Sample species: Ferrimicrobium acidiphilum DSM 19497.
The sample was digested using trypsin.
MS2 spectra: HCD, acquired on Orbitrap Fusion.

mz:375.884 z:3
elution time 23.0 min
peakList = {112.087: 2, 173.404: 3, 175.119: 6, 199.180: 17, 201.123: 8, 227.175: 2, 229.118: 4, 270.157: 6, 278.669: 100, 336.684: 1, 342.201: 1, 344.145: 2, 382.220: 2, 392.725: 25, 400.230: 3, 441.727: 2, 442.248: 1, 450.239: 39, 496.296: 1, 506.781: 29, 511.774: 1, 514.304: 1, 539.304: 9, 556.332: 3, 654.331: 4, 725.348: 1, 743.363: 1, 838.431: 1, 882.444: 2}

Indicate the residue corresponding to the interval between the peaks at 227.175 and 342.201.
The gap comes to 115.026. The residue that fits is aspartate (D), residue mass 115.027.

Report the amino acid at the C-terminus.
R (arginine).

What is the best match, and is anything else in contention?
IIDLDPQRR (99%)

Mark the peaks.
  175.12 y1+ +R
  556.33 y4+ +PQR
  278.67 y4++
  392.73 y6++ +LD
  450.24 y7++ +D
  506.78 y8++ +I
  227.18 b2+ +II
  342.20 b3+ +D
  442.25 y3-NH3+
  539.30 y4-NH3+
  270.16 y4-NH3++
  654.33 y5-NH3+
  882.44 y7-NH3+
  441.73 y7-NH3++
  199.18 a2+
  201.12 int. ID-CO
  229.12 int. ID
  344.15 int. DLD
  382.22 int. PQR
  112.09 imm R-NH3

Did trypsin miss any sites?
1, after R8.

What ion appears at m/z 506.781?
It is y8++ at m/z 506.781: the last 8 residues (IDLDPQRR), charge 2+.